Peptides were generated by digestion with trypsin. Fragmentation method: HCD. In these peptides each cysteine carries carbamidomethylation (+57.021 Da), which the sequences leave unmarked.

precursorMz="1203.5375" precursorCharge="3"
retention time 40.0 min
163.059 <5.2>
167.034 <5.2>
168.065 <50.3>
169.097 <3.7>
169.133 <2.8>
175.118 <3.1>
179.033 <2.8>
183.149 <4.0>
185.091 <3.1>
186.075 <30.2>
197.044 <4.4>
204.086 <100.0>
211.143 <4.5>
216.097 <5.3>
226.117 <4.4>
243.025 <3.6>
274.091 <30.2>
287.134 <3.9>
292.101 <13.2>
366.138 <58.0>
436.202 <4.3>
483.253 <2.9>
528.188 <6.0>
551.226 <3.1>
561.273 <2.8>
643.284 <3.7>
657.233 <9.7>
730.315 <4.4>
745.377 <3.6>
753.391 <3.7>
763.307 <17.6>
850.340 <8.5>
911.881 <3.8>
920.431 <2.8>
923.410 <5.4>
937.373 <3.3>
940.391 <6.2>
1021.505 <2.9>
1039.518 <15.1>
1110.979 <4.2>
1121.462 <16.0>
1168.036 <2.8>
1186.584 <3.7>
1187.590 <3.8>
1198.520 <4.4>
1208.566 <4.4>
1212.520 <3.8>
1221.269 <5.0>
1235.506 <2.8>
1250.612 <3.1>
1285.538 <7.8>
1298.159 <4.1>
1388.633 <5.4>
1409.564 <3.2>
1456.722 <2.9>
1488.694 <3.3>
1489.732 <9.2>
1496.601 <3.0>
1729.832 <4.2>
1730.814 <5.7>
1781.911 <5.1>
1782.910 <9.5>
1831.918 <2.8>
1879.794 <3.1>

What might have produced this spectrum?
{"SQAPVCSPLVFSDPLMGPASASSSNPSSSPDDDSSK": "99%"}

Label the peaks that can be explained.
763.307: y7+, 1121.462: y11+, 1039.518: b10+, 850.340: y8+, 1285.538: y26++, 940.391: y20++, 1388.633: b13+, 216.097: b2+, 730.315: b7+, 226.117: int GPA, 436.202: y4+, 1729.832: b16+, 1110.979: y23++, 287.134: b3+, 911.881: y19++, 1187.590: b11+ 13C, 1186.584: b11+, 643.284: b6+, 937.373: y9+, 1409.564: y14+, 1879.794: y20+, 551.226: y5+, 1496.601: y15+, 1021.505: b10-H2O+, 483.253: b5+, 1235.506: y12+

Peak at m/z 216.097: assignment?
The m/z 216.097 peak is b2+, meaning the first 2 residues (SQ), charge 1+.

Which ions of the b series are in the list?
b2, b3, b5, b6, b7, b10, b11, b13 and b16.